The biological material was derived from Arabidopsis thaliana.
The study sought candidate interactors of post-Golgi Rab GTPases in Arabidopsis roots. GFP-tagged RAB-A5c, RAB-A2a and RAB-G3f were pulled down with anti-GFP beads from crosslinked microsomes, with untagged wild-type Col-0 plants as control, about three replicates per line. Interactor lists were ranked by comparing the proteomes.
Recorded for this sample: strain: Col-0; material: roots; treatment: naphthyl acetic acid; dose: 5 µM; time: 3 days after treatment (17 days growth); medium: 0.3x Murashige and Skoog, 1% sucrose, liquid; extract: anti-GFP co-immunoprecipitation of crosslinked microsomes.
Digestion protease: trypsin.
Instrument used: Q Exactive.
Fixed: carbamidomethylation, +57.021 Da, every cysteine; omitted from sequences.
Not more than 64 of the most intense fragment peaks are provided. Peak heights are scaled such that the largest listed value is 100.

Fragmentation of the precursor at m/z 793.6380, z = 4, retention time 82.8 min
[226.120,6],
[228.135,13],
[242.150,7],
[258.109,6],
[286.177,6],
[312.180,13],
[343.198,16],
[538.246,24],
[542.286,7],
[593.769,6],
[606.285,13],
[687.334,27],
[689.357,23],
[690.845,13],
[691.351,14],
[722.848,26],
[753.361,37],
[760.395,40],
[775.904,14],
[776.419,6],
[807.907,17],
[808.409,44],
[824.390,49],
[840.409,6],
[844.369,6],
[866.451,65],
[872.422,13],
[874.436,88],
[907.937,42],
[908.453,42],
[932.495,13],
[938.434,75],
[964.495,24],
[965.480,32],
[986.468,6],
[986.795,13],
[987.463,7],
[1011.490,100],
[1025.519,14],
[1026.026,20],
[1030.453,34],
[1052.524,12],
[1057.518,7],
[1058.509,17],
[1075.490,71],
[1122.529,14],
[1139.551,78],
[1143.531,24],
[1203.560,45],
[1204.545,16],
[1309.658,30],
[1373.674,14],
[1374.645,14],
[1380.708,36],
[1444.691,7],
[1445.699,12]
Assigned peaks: internal AGV = 228.135; internal LAG = 242.150; internal AEG = 258.109; b3 = 286.177; y2 = 312.180; b4 = 343.198; y8++ = 538.246; y4-CH4SO = 542.286; y9-NH3++ = 593.769; y4 = 606.285; y11++ = 687.334; y5-CH4SO = 689.357; y12++ = 722.848; y5 = 753.361; y6-CH4SO = 760.395; y14-CH4SO++ = 775.904; y14++ = 807.907; y6 = 824.390; y15++ = 872.422; y7-CH4SO = 874.436; y16++ = 907.937; y7 = 938.434; y17++ = 964.495; y26+++ = 986.468; y26+++ M+1 = 986.795; y8-CH4SO = 1011.490; y18++ = 1057.518; b10 = 1058.509; y8 = 1075.490; y9-CH4SO = 1139.551; y9 = 1203.560; y11-CH4SO = 1309.658; y11 = 1373.674; y12 = 1444.691
Suggested sequence: TLAGVEDEDKWLAEGIAGIQHNAFFM(+15.99)HR
P(correct): 99%
Next best: none close
PTMs: oxidation on M26
Molecular formula: C141H211N39O43S
Calculated mass: 3170.5244 Da
Matched intensity: 68%
Bonds covered: 17 of 27
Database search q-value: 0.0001
Precursor neutral mass: 3170.523 Da
Stretches of unproven order: T1-L2, V5-K10, G15-I16, G18-I19, F25-M26, H27-R28